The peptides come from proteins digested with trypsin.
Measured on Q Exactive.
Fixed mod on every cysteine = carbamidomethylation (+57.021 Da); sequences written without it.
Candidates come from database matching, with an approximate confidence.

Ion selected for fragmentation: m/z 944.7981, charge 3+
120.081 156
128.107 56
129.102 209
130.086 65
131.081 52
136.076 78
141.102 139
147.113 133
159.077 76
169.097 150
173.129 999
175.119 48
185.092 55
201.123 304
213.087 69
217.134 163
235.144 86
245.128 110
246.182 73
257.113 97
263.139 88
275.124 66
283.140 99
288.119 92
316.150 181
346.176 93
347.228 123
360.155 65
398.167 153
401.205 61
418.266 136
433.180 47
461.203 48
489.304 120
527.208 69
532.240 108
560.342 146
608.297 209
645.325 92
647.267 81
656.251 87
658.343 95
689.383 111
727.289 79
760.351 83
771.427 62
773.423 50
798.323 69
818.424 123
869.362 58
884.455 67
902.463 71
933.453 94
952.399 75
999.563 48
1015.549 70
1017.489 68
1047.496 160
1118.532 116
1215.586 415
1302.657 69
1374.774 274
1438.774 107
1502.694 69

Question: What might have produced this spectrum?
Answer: TVDPFTGELKEISAEPANDEEAAATVK, high

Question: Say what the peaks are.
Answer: [(173.129, "a2"), (1215.586, "y12"), (201.123, "b2"), (608.297, "y12^2+"), (129.102, "y1-H2O"), (316.150, "b3"), (217.134, "int. PF-CO"), (1047.496, "y10"), (120.081, "imm(F)"), (398.167, "int. PAND"), (169.097, "int. PA"), (560.342, "y6"), (141.102, "int. PA-CO"), (418.266, "y4"), (147.113, "y1"), (347.228, "y3"), (818.424, "y8"), (489.304, "y5"), (1118.532, "y11"), (689.383, "y7"), (245.128, "int. PF"), (532.240, "int. PFTGE"), (283.140, "int. PAN"), (933.453, "y9"), (346.176, "int. PFT"), (645.325, "int. PFTGEL"), (288.119, "int. TGE"), (656.251, "int. PANDEE"), (159.077, "int. TG"), (246.182, "y2"), (1502.694, "y15"), (213.087, "int. DP"), (527.208, "int. PANDE"), (360.155, "int. DPF"), (130.086, "y1-NH3"), (401.205, "y8-NH3^2+"), (185.092, "int. DP-CO"), (131.081, "int. TG-CO"), (461.203, "int. DPFT")]

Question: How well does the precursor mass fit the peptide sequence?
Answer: Calculated m/z 944.7977 implies an error of +0.4 ppm.

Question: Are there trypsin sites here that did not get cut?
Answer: The chain stayed uncut after K10, which makes 1.

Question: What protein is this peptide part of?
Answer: Trans-2-enoyl-CoA reductase [NADH] (fabV, Q73Q47), residues 173 to 199.